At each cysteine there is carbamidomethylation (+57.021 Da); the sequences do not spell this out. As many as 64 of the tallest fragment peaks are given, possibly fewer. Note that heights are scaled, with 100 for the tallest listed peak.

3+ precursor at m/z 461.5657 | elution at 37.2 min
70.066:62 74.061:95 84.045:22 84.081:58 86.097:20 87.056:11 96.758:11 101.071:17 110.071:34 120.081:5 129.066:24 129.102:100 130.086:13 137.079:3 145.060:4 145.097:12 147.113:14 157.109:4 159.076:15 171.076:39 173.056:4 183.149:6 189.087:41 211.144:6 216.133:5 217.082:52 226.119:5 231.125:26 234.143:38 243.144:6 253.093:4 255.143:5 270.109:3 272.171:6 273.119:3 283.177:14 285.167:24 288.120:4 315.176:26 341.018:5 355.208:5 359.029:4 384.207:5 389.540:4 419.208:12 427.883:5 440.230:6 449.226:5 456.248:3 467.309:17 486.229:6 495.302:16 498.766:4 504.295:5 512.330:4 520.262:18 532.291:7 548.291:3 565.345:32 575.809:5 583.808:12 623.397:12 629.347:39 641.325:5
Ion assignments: 70.066 immonium P, 74.061 a1, 84.081 immonium K-NH3, 86.097 immonium L/I, 87.056 immonium N, 110.071 immonium H, 157.109 y1-H2O, 189.087 a2, 217.082 b2, 255.143 y2-NH3, 270.109 b3-H2O, 272.171 y2, 273.119 int(ASN), 283.177 y5-CH4SO++, 288.120 b3, 315.176 y5++, 355.208 y3-CH4SO, 389.540 y10+++, 419.208 y3, 427.883 y11+++, 532.291 y4, 548.291 y9++, 565.345 y5-CH4SO, 583.808 y10++, 629.347 y5, 641.325 y11++
Interpretation: TDASNKHPLM(ox)PR [confident, 99%]
Modifications: oxidation on M10
Chemical formula: C57H95N19O19S
Intensity explained: 52%
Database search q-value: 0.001
Precursor neutral mass: 1381.675 Da
Stretches of unproven order: S4-H7, P11-R12

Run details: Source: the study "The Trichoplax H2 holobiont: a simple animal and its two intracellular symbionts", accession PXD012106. Taxon: Trichoplax sp. H2. The sample: material: whole animals. Proteolytic enzyme: trypsin. Acquisition details: instrument Q Exactive, fragmentation HCD.